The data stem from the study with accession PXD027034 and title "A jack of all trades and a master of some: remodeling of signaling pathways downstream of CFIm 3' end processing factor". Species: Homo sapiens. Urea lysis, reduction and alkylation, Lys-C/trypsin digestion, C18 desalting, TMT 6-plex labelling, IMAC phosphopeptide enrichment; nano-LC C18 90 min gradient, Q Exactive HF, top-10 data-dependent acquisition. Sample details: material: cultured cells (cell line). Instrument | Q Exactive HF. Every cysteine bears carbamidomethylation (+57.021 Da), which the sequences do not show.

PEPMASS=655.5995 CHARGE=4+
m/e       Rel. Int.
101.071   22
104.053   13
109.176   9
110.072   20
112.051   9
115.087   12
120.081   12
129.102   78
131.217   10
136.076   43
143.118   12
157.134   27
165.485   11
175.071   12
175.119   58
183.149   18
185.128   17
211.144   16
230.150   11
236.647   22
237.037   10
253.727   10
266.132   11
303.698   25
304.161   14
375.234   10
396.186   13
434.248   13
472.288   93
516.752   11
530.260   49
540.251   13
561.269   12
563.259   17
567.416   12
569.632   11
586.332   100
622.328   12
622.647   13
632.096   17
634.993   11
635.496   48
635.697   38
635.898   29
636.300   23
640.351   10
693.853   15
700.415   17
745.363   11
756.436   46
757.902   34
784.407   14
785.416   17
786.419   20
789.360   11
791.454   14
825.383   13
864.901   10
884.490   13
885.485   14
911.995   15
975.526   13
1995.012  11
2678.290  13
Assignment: no peptide assigned
Observed mass: 2618.369 Da